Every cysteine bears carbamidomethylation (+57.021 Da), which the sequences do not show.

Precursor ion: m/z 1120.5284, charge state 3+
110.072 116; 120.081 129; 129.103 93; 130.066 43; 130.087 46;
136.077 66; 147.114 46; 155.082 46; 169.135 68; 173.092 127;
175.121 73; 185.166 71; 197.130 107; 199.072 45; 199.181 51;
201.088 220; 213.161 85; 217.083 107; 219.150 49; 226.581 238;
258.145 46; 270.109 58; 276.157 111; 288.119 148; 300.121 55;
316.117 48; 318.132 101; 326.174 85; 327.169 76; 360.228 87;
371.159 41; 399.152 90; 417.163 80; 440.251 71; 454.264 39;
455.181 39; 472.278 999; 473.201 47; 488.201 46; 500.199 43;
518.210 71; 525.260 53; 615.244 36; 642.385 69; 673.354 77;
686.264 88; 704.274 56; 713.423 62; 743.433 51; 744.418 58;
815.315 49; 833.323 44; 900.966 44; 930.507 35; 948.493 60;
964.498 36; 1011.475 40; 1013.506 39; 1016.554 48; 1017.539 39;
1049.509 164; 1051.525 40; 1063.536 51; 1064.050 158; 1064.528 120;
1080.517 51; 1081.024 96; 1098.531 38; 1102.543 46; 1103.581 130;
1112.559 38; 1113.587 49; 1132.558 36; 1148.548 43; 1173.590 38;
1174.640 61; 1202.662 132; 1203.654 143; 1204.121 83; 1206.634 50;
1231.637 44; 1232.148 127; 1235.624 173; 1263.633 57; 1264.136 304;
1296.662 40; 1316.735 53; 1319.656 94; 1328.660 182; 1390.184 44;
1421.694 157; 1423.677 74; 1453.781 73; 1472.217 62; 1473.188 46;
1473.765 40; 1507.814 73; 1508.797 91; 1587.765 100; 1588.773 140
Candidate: no confident match
Observed mass: 3358.563 Da

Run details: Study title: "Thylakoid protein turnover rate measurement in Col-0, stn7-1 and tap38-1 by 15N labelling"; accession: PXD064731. organism=Arabidopsis thaliana. Recorded for this sample: strain: Col-0; genotype: wild type; treatment: 15N metabolic labelling. The protein sample was treated with trypsin for digestion. MS/MS on Orbitrap Exploris 240, fragmentation by HCD.